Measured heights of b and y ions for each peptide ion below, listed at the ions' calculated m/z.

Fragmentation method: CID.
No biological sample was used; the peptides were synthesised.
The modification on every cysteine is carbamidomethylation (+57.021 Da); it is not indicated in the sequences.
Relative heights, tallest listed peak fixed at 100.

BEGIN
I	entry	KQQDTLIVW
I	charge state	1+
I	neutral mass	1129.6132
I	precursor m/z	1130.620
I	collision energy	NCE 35
(500.246,6) b4
(601.294,2) b5
(714.378,13) b6
(827.462,46) b7
(874.467,1) y7
(926.531,100) b8
END

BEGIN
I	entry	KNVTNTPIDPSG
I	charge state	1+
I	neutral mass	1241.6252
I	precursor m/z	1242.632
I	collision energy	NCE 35
(585.288,3) y6
(658.352,7) b6
(686.336,2) y7
(868.489,5) b8
(983.516,100) b9
(1114.537,1) y11
(1167.600,4) b11
END

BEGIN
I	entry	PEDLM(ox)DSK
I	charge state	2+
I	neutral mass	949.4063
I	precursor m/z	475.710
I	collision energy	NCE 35
(147.113,6) y1
(227.103,21) b2
(234.145,68) y2
(342.130,13) b3
(349.172,6) y3
(362.663,4) y6^2
(427.184,6) y7^2
(455.214,9) b4
(496.207,8) y4
(602.249,9) b5
(609.291,13) y5
(717.276,100) b6
(724.318,70) y6
(804.308,8) b7
(853.361,25) y7
END

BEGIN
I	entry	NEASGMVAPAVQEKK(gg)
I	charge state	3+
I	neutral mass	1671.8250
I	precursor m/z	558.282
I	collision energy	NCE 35
(244.093,17) b2
(261.156,3) y1
(315.130,10) b3
(323.680,2) y4^2
(373.214,4) y5^2
(389.251,3) y2
(402.162,4) b4
(457.259,51) y7^2
(459.183,2) b5
(492.777,24) y8^2
(518.293,6) y3
(542.311,14) y9^2
(590.224,2) b6
(607.832,6) y10^2
(636.342,17) y11^2
(646.352,9) y4
(679.858,40) y12^2
(689.292,4) b7
(706.846,6) b14^2
(715.377,100) y13^2
(745.420,5) y5
(760.329,6) b8
(779.898,11) y14^2
(816.457,2) y6
(913.510,11) y7
(928.419,3) b10
(984.547,2) y8
END

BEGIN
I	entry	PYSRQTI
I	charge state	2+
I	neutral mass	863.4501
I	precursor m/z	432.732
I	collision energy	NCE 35
(132.102,1) y1
(233.150,58) y2
(261.123,20) b2
(316.661,5) b5^2
(348.155,3) b3
(367.185,37) b6^2
(384.206,2) y6^2
(504.257,3) b4
(517.309,5) y4
(604.341,100) y5
(632.315,7) b5
(733.363,7) b6
(767.405,30) y6
END

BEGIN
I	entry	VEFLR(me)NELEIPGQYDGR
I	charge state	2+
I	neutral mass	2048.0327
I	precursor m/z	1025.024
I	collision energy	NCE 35
(347.167,2) y3
(376.187,4) b3
(489.271,3) b4
(510.231,3) y4
(629.346,1) b10^2
(638.289,3) y5
(638.812,3) y11^2
(659.388,6) b5
(677.872,2) b11^2
(695.311,13) y6
(695.833,5) y12^2
(773.430,6) b6
(780.892,7) y13^2
(792.363,86) y7
(837.434,3) y14^2
(902.473,39) b7
(905.448,62) y8
(910.968,100) y15^2
(937.968,2) b16^2
(975.489,2) y16^2
(1015.557,19) b8
(1034.490,3) y9
(1144.600,90) b9
(1147.574,34) y10
(1257.684,54) b10
(1276.617,9) y11
(1354.737,4) b11
(1390.660,22) y12
(1411.758,4) b12
(1539.817,7) b13
(1702.880,4) b14
(1817.907,88) b15
(1874.928,4) b16
END